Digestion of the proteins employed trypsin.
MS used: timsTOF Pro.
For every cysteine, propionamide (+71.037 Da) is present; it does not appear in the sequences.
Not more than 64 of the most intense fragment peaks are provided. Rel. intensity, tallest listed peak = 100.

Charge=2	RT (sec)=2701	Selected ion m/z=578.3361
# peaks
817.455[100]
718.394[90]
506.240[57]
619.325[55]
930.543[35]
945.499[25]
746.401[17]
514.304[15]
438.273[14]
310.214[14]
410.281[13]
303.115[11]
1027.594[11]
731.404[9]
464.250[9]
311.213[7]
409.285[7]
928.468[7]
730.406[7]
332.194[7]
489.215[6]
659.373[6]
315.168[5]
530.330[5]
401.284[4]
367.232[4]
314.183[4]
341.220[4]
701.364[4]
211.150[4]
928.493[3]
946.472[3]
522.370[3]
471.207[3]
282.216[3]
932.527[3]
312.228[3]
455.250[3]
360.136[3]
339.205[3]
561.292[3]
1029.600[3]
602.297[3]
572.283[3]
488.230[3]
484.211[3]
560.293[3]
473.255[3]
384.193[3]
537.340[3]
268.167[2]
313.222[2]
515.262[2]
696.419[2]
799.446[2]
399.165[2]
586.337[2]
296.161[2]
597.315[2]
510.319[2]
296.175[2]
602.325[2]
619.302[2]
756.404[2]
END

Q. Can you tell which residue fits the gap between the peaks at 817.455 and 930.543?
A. Gap of 113.088 observed, consistent with residue mass 113.084 for leucine or isoleucine (L/I).

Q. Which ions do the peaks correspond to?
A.
* 303.115 = int CQ
* 310.214 = int PLV
* 312.228 = int LVV
* 314.183 = y3-H2O
* 315.168 = y3-NH3
* 332.194 = y3
* 339.205 = b4
* 360.136 = int CQG
* 409.285 = int PLVV
* 438.273 = b5
* 488.230 = y4-H2O
* 489.215 = y4-NH3
* 506.240 = y4
* 514.304 = y9++
* 515.262 = int VICQ
* 537.340 = b6
* 602.297 = y5-NH3
* 619.325 = y5
* 701.364 = y6-NH3
* 718.394 = y6
* 817.455 = y7
* 930.543 = y8
* 1027.594 = y9

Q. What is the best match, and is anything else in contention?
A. GAPLVVICQGK [very high]

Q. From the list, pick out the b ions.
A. b4, b5 and b6.

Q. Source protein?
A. Dihydropyrimidinase-related protein 3 (DPYSL3, Q14195), residues 441 to 451.

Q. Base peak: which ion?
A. Peak m/z 817.455 -> y7: the last 7 residues (VVICQGK), charge 1+.